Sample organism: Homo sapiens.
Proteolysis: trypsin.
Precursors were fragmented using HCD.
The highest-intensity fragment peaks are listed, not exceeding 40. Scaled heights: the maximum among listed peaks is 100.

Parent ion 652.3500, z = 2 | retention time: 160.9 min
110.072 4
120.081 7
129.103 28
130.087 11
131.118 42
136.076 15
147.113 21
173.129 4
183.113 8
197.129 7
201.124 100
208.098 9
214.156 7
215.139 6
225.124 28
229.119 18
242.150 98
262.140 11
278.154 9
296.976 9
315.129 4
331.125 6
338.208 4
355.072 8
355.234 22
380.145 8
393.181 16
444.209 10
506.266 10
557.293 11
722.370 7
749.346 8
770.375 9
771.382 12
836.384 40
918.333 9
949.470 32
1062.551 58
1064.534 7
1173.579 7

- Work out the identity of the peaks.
    201.124 internal LS
  242.150 b2
  1062.551 y9
  836.384 y7
  949.470 y8
  129.103 y1-H2O
  225.124 b2-NH3
  355.234 b3
  147.113 y1
  393.181 y3
  262.140 y2
  130.087 y1-NH3
  506.266 y4
  444.209 internal LSNE
  183.113 internal LS-H2O
  749.346 y6
  214.156 a2
  1173.579 y10-NH3
  331.125 internal SNE
  338.208 b3-NH3
  173.129 internal LS-CO

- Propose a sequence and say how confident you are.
  LQLLSNEIMDK [0.99]

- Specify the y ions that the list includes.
  y1, y2, y3, y4, y6, y7, y8 and y9.